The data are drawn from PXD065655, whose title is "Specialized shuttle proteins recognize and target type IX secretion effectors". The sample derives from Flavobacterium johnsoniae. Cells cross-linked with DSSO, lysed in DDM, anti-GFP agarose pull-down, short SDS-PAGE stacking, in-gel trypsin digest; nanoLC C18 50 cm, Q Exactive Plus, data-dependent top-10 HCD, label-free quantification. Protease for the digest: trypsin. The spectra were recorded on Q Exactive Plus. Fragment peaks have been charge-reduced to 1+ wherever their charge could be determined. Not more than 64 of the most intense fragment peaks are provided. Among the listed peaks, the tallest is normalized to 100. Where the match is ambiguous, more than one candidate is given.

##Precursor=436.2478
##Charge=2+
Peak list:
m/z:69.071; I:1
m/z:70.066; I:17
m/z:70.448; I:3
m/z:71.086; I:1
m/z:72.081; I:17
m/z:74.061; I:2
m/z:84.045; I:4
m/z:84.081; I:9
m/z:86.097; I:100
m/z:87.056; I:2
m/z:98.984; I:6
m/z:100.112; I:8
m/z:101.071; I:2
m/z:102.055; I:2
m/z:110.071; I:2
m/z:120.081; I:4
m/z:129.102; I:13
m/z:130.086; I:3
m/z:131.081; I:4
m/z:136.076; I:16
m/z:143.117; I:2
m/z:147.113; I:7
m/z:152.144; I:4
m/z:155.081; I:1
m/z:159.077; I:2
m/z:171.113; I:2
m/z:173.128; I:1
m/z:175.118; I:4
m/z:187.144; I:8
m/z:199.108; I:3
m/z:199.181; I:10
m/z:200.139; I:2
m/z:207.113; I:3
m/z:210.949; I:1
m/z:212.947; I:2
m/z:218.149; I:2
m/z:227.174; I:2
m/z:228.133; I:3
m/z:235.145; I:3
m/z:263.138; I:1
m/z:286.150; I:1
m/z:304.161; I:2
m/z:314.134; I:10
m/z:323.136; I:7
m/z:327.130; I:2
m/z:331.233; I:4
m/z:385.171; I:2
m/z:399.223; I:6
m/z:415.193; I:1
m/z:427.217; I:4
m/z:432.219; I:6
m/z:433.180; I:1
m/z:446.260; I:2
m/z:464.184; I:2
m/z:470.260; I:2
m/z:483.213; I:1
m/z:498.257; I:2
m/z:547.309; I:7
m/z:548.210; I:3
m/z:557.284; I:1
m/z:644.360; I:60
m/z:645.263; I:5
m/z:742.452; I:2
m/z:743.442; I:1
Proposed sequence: GGIPSEIAK (prob. 0.50); alternatively GGIPTDIAK (prob. 0.20)
More than one peptide fits the precursor and some of the fragments.
Neutral mass: 870.481 Da
Matched peaks (best match):
70.066: imm. P
84.045: imm. E-H2O
84.081: imm. K-NH3
86.097: imm. L/I
87.056: a(2)
102.055: imm. E
129.102: y(1)-H2O
130.086: y(1)-NH3
143.117: int(GI-CO)
147.113: y(1)
171.113: int(GI)
200.139: a(3)
218.149: y(2)
228.133: b(3)
314.134: int(PSE)
331.233: y(3)
399.223: y(8)-NH3 2+
427.217: int(IPSE)
498.257: int(PSEIA)
547.309: y(5)
644.360: y(6)